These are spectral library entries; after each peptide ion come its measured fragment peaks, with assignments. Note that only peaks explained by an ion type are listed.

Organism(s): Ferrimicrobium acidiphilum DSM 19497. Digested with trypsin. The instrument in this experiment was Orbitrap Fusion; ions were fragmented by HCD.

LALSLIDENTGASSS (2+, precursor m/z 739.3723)
157.134 | 237 = a(2);
175.071 | 755 = y(2)-H2O;
185.128 | 728 = b(2);
193.082 | 872 = y(2);
244.093 | 447 = int. EN;
262.104 | 214 = y(3)-H2O;
280.114 | 378 = y(3);
296.197 | 214 = int. LSL-H2O;
298.213 | 255 = b(3);
314.210 | 124 = int. LSL;
327.132 | 130 = int. ENT-H2O;
345.140 | 398 = int. ENT;
367.235 | 830 = b(4)-H2O;
385.246 | 725 = b(4);
470.336 | 260 = a(5);
480.320 | 612 = b(5)-H2O;
498.331 | 999 = b(5);
509.216 | 252 = y(6);
593.406 | 152 = b(6)-H2O;
611.417 | 498 = b(6);
623.268 | 208 = y(7);
726.450 | 248 = b(7);
849.324 | 145 = y(9)-H2O;
867.342 | 267 = y(9);
969.532 | 192 = b(9);
980.411 | 196 = y(10);
1070.591 | 229 = b(10);
1109.598 | 191 = b(11)-H2O;
1110.575 | 183 = b(11)-NH3;
1127.594 | 305 = b(11);
1181.592 | 214 = b(12)-NH3;
1198.639 | 240 = b(12);
1267.661 | 202 = b(13)-H2O
Probability: 0.99

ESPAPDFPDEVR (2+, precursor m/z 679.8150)
141.101 | 52 = int. PA-CO;
169.096 | 117 = int. PA;
185.092 | 16 = int. SP;
189.085 | 14 = a(2);
199.071 | 28 = b(2)-H2O;
213.086 | 35 = int. PD;
274.187 | 29 = y(2);
296.123 | 173 = b(3)-H2O;
314.134 | 18 = b(3);
357.177 | 23 = a(4);
360.155 | 40 = int. PDF;
367.159 | 65 = b(4)-H2O;
381.176 | 26 = int. PAPD;
381.694 | 21 = y(6)++;
385.171 | 63 = b(4);
403.226 | 13 = y(3);
487.732 | 756 = y(8)++;
523.252 | 52 = y(9)++;
571.777 | 327 = y(10)++;
579.234 | 30 = b(6)-H2O;
615.306 | 271 = y(5);
726.302 | 17 = b(7)-H2O;
762.379 | 246 = y(6);
877.407 | 84 = y(7);
974.459 | 999 = y(8);
1045.497 | 82 = y(9);
1142.550 | 80 = y(10)
Probability: 0.99

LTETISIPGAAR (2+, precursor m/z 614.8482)
175.119 | 27 = y(1);
187.144 | 129 = a(2);
197.128 | 113 = b(2)-H2O;
213.086 | 53 = int. TE-H2O;
215.139 | 134 = b(2);
231.097 | 56 = int. TE;
314.134 | 86 = int. TET-H2O;
326.171 | 114 = b(3)-H2O;
332.144 | 46 = int. TET;
344.181 | 31 = b(3);
427.219 | 175 = b(4)-H2O;
445.229 | 103 = b(4);
454.239 | 41 = y(5)-NH3;
471.267 | 702 = y(5);
540.301 | 50 = b(5)-H2O;
549.302 | 37 = y(11)-H2O++;
584.352 | 146 = y(6);
605.842 | 22 = precursor-H2O++;
627.332 | 30 = b(6)-H2O;
653.371 | 22 = y(7)-H2O;
671.383 | 999 = y(7);
784.467 | 347 = y(8);
885.513 | 359 = y(9);
996.539 | 51 = y(10)-H2O;
1014.556 | 307 = y(10);
1115.602 | 54 = y(11)
Probability: 0.99

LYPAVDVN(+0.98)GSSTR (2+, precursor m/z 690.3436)
136.075 | 74 = immonium Y;
141.102 | 47 = int. PA-CO;
169.097 | 135 = int. PA;
175.118 | 23 = y(1);
249.159 | 168 = a(2);
268.166 | 73 = int. PAV;
277.154 | 55 = b(2);
383.193 | 97 = int. PAVD;
450.230 | 16 = y(4);
482.260 | 42 = int. PAVDV;
507.251 | 105 = y(5);
544.315 | 19 = b(5);
552.270 | 999 = y(11)++;
597.290 | 21 = int. PAVDVN(+0.98);
622.280 | 167 = y(6);
633.809 | 25 = y(12)++;
681.828 | 25 = precursor-NH3++;
721.347 | 105 = y(7);
836.375 | 237 = y(8);
935.443 | 208 = y(9);
1006.479 | 95 = y(10);
1103.531 | 318 = y(11)
Probability: 0.99